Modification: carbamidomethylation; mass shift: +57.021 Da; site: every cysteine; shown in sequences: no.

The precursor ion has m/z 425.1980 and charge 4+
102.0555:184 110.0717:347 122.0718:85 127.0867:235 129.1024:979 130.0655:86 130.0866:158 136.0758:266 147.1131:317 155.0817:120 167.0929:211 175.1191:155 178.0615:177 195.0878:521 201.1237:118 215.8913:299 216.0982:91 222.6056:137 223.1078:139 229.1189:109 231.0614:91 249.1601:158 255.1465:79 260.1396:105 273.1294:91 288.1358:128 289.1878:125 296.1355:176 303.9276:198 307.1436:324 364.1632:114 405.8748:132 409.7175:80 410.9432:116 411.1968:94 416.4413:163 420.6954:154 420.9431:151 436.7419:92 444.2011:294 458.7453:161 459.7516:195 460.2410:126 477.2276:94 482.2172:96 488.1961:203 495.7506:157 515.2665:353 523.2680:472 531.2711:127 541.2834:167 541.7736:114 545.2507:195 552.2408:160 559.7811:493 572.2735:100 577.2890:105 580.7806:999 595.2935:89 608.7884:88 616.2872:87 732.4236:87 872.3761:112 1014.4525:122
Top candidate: GHTWLKDDEATHCK (confidence 99%)
Chemical formula: C72H108N22O24S; Theoretical neutral mass: 1696.7628 Da; Mass error: +0.1 ppm; Share of listed intensity explained: 44%; From protein: RUN and FYVE domain-containing protein 1 (Rufy1, Q8BIJ7); Location: 640-653; Organism: Mus musculus; Neutral mass: 1696.763 Da; Order not fixed by the main ion series: none
Annotated peaks:
  102.0555 Imm-E
  110.0717 Imm-H
  129.1024 y1-H2O
  130.0866 y1-NH3
  147.1131 y1
  167.0929 a2
  195.0878 b2
  222.6056 y3++
  273.1294 y4++
  296.1355 b3
  307.1436 y2
  364.1632 y6-H2O++
  410.9432 y13++++
  411.1968 b7-NH3++
  420.6954 parent-H2O++++
  420.9431 parent-NH3++++
  444.2011 y3
  477.2276 b8++
  482.2172 b4
  488.1961 y8++
  545.2507 y4
  552.2408 y9++
  577.2890 b5-H2O
  595.2935 b5
  608.7884 y10++
  616.2872 y5

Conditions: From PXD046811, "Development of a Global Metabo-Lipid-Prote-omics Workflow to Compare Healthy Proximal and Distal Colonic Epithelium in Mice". Sample organism: Mus musculus. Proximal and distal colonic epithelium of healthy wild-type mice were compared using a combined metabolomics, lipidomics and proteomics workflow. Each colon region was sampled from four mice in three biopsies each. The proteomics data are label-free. Experimental condition: genotype: wild type; health: healthy. Peptides were produced with trypsin as the protease. These are HCD spectra acquired on Q Exactive HF-X.